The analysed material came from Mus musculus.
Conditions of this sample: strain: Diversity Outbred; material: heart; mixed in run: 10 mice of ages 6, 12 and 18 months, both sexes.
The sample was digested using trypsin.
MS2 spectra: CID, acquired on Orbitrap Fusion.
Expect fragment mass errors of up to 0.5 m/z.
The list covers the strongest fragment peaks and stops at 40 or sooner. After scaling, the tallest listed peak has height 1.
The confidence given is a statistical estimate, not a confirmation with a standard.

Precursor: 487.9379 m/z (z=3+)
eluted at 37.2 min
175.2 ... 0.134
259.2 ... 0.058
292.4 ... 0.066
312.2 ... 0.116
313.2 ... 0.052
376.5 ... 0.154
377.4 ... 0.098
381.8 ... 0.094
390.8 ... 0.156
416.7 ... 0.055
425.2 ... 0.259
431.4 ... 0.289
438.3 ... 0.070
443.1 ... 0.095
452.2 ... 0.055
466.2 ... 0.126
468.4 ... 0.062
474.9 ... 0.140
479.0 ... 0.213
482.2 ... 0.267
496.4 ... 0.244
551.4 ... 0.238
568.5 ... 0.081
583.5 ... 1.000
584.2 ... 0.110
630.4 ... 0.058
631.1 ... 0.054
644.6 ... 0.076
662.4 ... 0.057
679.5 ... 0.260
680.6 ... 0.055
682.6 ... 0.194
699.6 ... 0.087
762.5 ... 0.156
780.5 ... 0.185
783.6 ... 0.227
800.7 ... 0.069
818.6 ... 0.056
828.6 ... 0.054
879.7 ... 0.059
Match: [+229.1629]-SSFQTVSALHR
Certainty: high
Modifications: a TMT 6/10/11-plex tag on the N-terminus | Calculated mass: 1460.7939 Da | Intensity explained: 73% | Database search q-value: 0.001 | Peptide ends: one end was not made by the enzyme | Order not shown by the fragments: S1-F3
Annotation:
| m/z | ion |
|---|---|
| 175.2 | y1 |
| 312.2 | y2 |
| 425.2 | y3 |
| 496.4 | y4 |
| 583.5 | y5 |
| 292.4 | y5++ |
| 682.6 | y6 |
| 783.6 | y7 |
| 551.4 | b3 |
| 679.5 | b4 |
| 780.5 | b5 |
| 390.8 | b5++ |
| 879.7 | b6 |
| 644.6 | b10++ |
| 662.4 | b4-NH3 |
| 762.5 | b5-H2O |
| 381.8 | b5-H2O++ |
| 431.4 | b6-H2O++ |
| 474.9 | b7-H2O++ |
| 482.2 | precursor-H2O+++ |
| 680.6 | b4 isotope |